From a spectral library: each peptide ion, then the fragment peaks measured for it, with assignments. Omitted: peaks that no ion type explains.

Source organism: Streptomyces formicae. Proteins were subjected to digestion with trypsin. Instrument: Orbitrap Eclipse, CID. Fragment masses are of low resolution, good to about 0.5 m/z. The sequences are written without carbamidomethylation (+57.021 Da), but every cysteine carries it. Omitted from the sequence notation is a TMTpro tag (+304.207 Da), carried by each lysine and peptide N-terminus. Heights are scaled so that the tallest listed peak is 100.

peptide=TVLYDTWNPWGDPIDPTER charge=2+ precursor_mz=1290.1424
502.25/85 y4+
503.20/27 y4+ 13C
505.32/10 b2+
618.44/12 b3+
781.42/9 b4+
827.37/100 y7+
828.39/55 y7+ 13C
896.49/38 b5+
897.47/27 b5+ 13C
997.62/8 b6+
1165.56/7 b7-H2O+
1166.66/5 b7-H2O+ 13C
1183.51/13 b7+
1297.60/11 b8+
1396.60/12 y12+
1580.65/8 b10+
1581.79/8 b10+ 13C
1683.79/15 y14+
1735.79/10 b12-NH3+
1752.77/46 b12+
1962.76/15 b14+
1963.83/15 b14+ 13C
Probability correct: 99%

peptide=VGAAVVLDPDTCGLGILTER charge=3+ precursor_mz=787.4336
401.26/30 y7++ or b6++
405.23/24 y3+
518.29/64 y4+
603.42/22 b4+
666.29/62 y12++
685.40/22 b5-NH3+
688.36/40 y6+
702.45/53 b5+
703.41/23 b5+ 13C
724.25/24 y13++
801.53/25 b6+ or y7+
858.40/44 y8+
865.60/22 b15++
914.62/37 b7+
922.49/63 b16++
979.49/43 y19++
1029.58/100 b8+
1030.60/56 b8+ 13C
1093.92/22 b19++
1331.61/28 y12+
Probability correct: 99%

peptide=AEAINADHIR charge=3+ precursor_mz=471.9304
288.23/13 y2+
363.14/37 y6++
419.69/13 y7++
425.18/14 y3+
455.74/8 y8++
466.28/61 p-H2O+++
505.24/21 b2+
540.27/25 y4+
576.29/100 b3+
577.24/15 b3+ 13C
620.23/9 b9++
689.45/33 b4+
725.34/60 y6+
726.29/14 y6+ 13C
Probability correct: 99%